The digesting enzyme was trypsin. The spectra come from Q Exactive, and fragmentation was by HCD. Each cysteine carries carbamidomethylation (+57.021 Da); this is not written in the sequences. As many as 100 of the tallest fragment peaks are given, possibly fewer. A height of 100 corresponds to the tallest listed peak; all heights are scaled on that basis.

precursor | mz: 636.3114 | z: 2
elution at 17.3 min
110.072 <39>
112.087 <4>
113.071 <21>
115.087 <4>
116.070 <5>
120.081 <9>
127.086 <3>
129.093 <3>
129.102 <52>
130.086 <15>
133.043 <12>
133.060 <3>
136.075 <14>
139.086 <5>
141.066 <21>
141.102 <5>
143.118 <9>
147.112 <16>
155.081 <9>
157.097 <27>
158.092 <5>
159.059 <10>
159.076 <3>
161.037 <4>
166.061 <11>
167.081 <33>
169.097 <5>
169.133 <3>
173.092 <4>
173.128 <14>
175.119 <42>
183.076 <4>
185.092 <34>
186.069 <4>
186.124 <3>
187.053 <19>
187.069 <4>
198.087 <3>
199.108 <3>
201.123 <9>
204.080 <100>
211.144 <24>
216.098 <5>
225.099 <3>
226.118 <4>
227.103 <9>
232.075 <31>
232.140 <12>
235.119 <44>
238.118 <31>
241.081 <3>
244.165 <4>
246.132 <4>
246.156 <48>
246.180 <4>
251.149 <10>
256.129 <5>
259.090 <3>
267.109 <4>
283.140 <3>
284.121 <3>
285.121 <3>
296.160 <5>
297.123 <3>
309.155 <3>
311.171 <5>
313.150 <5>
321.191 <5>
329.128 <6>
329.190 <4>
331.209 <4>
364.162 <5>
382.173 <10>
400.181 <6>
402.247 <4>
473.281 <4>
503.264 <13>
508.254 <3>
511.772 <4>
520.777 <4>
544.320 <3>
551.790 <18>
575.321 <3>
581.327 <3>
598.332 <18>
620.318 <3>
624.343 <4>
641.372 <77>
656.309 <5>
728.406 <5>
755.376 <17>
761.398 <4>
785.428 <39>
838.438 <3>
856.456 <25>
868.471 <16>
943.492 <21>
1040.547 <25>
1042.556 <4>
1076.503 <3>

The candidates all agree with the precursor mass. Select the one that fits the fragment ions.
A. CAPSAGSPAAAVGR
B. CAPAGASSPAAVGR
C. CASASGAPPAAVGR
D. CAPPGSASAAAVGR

CAPSAGSPAAAVGR, listed as A.

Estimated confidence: confident
Annotation:
a(2): 204.080
y(7): 641.372
y(1): 175.119
y(9): 785.428
b(2): 232.075
internal APS-H2O: 238.118
y(10): 856.456
y(12): 1040.547
y(11): 943.492
y(2): 232.140
a(1): 133.043
b(3): 329.128
internal PSAGS: 400.181
y(7)++: 321.191
y(1)-NH3: 158.092
internal APS: 256.129
y(8): 728.406
internal SAG: 216.098
internal PAAA: 311.171
internal PSAG: 313.150
y(5): 473.281
y(7)-NH3: 624.343
y(3): 331.209
y(12)-H2O++: 511.772
y(4): 402.247
y(12)++: 520.777
imm. R-NH3: 112.087
internal SAG-H2O: 198.087
y(6): 544.320